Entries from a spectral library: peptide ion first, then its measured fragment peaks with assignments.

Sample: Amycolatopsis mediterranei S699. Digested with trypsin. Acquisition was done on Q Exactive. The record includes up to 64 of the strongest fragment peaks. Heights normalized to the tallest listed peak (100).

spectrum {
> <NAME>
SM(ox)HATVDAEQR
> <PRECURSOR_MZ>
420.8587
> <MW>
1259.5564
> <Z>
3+
m/z (Th), norm. int., assignment
110.071, 13, immonium H
129.102, 10, 
154.086, 10, 
173.128, 58, 
175.118, 28, y1+
208.175, 49, 
242.660, 9, 
249.610, 10, 
272.613, 8, b5++
286.149, 10, y2-NH3+
299.142, 9, 
303.179, 58, y2+
307.009, 47, 
308.146, 9, 
432.219, 40, y3+
443.170, 13, b4+
457.233, 13, 
479.239, 62, 
480.224, 9, 
503.260, 66, y4+
526.210, 14, b5-H2O+
544.220, 47, b5+
618.284, 100, y5+
}
Probability: 0.99